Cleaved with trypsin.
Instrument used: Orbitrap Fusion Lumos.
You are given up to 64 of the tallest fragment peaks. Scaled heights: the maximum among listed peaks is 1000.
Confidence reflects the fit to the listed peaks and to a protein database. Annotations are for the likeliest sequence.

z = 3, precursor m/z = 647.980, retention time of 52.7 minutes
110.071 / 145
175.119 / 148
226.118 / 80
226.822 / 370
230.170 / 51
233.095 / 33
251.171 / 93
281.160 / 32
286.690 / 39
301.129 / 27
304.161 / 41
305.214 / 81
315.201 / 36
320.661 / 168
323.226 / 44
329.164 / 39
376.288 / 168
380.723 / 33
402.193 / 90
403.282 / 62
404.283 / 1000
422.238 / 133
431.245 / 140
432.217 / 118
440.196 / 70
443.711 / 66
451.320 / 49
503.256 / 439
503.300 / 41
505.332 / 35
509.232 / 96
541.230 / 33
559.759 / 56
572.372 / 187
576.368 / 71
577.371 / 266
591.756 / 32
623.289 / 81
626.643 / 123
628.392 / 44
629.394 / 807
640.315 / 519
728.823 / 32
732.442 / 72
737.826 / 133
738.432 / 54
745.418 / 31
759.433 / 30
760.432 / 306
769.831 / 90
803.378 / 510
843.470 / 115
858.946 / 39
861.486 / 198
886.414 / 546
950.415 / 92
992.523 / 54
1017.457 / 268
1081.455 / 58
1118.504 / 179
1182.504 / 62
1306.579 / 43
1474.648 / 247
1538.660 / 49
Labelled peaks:
175.12	y1
304.16	y2
432.22	y3
503.26	y4
640.32	y5
320.66	y5^2
803.38	y6
402.19	y6^2
950.42	y7
1081.46	y8
541.23	y8^2
1182.50	y9
591.76	y9^2
1538.66	y13
769.83	y13^2
404.28	b1
572.37	b3
629.39	b4
760.43	b5
861.49	b6
992.52	b7
623.29	y5-NH3
886.41	y7-CH4SO
1017.46	y8-CH4SO
509.23	y8-CH4SO^2
1118.50	y9-CH4SO
559.76	y9-CH4SO^2
1474.65	y13-CH4SO
737.83	y13-CH4SO^2
843.47	b6-H2O
376.29	a1
732.44	a5
226.12	int PAG
233.10	int MT
301.13	int YH
110.07	immonium H
305.21	intact tag
Suggested sequence: [TMTpro]-VPAGMTMM[Oxidation]YHAQER (confidence 0.99)
Monoisotopic mass: 1940.9231 Da
Share of listed intensity explained: 78%
Bond coverage: 12 of 13
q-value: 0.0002
Residues whose order the peaks leave open: P2-A3